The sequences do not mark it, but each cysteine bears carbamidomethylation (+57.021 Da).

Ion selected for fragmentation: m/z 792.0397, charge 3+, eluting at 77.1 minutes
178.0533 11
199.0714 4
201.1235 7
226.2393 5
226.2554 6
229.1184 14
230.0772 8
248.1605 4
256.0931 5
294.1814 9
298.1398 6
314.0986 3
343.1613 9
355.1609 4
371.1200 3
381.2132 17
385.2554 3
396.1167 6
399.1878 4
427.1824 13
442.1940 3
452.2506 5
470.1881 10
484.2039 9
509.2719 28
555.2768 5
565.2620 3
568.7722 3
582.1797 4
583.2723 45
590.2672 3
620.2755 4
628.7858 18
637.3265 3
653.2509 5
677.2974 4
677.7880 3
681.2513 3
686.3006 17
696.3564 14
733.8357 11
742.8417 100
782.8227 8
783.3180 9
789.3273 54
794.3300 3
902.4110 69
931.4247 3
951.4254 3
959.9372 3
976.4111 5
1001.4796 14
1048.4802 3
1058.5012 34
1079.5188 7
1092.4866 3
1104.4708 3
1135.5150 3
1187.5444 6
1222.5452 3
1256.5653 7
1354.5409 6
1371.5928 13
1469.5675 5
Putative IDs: {"DNLLGPQANQTSSGSSNIDNWR": 0.90}
Mods: none
Molecular formula: C97H152N32O38
Calculated mass: 2373.0945 Da
Precursor mass error: +1.2 ppm
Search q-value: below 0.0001
Observed mass: 2373.097 Da
Stretches of unproven order: D1-N2, P6-T11, G14-I18, D19-R22
Labelled peaks:
b3+	343.1613
b2+	230.0772
y4+	590.2672
y18++	959.9372
y9+	1048.4802
y17++	931.4247
y11+	1222.5452
y10+	1135.5150
y18-NH3++	951.4254

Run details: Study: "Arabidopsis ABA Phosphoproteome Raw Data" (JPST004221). Biological source: Arabidopsis thaliana. The sample: strain: Col-0; genotype: wild type; material: root; treatment: abscisic acid (ABA); dose: 50 µM; time: 0 min; extract: phosphopeptide enrichment (HAMMOC). Proteolysis: trypsin. The spectra come from Q Exactive, and fragmentation was by HCD.